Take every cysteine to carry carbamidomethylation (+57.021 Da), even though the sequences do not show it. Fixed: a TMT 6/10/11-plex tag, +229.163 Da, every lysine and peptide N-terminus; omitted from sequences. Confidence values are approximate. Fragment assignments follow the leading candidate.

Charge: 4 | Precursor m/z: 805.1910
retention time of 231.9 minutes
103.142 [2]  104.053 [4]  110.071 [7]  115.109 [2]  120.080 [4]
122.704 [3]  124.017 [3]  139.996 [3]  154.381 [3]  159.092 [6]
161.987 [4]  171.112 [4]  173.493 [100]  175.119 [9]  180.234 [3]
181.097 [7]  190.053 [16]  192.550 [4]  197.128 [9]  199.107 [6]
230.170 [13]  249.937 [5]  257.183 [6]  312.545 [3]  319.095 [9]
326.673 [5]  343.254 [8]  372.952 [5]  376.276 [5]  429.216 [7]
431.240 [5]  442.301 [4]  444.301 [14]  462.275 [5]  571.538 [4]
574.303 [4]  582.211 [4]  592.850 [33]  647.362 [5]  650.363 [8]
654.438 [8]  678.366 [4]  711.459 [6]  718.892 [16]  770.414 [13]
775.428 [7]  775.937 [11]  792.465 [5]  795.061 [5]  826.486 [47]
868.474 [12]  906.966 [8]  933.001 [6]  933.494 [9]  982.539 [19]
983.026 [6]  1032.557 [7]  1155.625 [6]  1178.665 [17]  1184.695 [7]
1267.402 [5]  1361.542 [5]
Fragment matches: b(6) 826.49; y(9)++ 592.85; y(11)++ 718.89; b(2) 444.30; tag ion 230.17; y(7) 770.41; y(13)++ 868.47; y(12)++ iso1 775.94; y(14)++ iso1 933.49; y(1) 175.12; b(1) 343.25; b(4) 654.44; y(10)++ 650.36; imm H 110.07; y(9) 1184.70; internal PTMV 429.22; internal TP-H2O 181.10; y(12)++ 775.43; internal TP 199.11; imm W 159.09; y(14)++ 933.00; b(9) 1155.63; b(5) 711.46; y(4) 431.24; imm M 104.05; internal IG 171.11
Sequences that fit:
- LTPIGDPTMVVEWLHDGKPLEAANR (99%)
Elemental formula: C139[13C]8H235N35[15N]2O41S | Calculated monoisotopic mass: 3216.7371 Da | Mass error: -0.7 ppm | Cleavages seen: 15 of 24 | Measured neutral mass: 3216.735 Da | Order taken from the database: P3-I4, P7-M9, G17-K18, P19-E21, A22-N24

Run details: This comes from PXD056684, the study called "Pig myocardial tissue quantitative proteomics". The analysed material came from Sus scrofa domesticus. Experimental condition: strain: Large White; material: myocardial tissue. Digestion of the proteins employed trypsin. Peptides were fragmented with HCD and the spectra were recorded on Orbitrap Fusion.